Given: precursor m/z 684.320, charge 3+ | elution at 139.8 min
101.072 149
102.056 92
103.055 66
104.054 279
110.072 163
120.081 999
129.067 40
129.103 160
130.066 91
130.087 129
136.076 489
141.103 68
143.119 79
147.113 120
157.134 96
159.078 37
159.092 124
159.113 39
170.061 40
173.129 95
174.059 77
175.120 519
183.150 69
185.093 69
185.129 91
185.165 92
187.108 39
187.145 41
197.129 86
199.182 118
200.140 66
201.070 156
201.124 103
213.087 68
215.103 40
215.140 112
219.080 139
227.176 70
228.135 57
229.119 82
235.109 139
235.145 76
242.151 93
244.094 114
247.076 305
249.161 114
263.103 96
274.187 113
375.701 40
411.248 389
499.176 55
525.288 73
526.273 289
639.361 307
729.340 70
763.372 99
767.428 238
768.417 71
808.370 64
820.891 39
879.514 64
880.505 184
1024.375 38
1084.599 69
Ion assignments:
immonium Q 101.072
immonium M 104.054
immonium H 110.072
immonium F 120.081
y1 175.120
LN[+0.9840]-CO internal 201.124
a2 219.080
LN[+0.9840] internal 229.119
DF-CO internal 235.109
LQ internal 242.151
DQ internal 244.094
b2 247.076
DF internal 263.103
y2 274.187
y6-NH3++ 375.701
y3 411.248
y4 526.273
y5 639.361
y13-NH3++ 763.372
y6 767.428
y14-NH3++ 820.891
y7 880.505
b9 1024.375
y9 1084.599
Putative peptide: MDFDQTDNGFLQLN[+0.9840]HVR 99%
Matched intensity: 58% | Bonds covered: 10 of 16 | Source protein: Peroxisomal acyl-coenzyme A oxidase 2 (ACOX2, Q99424) | Residues: 245-261 | Organism: Homo sapiens | Precursor neutral mass: 2049.938 Da | Order taken from the database: M1-D2, F3-N8

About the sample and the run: The biological material was derived from Homo sapiens. Sample details: method: Q Exactive, LC-MS/MS. Digestion protease: trypsin. For these spectra the fragmentation method was HCD.